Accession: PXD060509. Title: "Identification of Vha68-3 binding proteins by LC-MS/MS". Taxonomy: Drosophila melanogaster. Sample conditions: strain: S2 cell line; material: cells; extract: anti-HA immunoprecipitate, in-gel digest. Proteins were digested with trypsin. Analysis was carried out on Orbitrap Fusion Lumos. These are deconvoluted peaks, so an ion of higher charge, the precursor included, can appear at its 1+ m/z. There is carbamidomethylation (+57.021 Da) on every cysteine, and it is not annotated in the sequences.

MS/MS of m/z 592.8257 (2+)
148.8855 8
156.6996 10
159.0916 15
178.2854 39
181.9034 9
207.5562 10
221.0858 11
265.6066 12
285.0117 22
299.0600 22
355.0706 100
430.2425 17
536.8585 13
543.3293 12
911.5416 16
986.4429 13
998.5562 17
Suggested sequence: WSGPTLLSPAR
Posterior probability: 90%
Molecular formula: C54H85N15O15; Theoretical neutral mass: 1183.6350 Da; Mass error: +1.6 ppm; Bonds covered: 4 of 10; Organism: Drosophila melanogaster; Order not fixed by the main ion series: G3-L6, S8-R11
Fragment matches: 430.2425: y4, 543.3293: y5 +L, 911.5416: y9, 998.5562: y10 +S, 159.0916: immonium W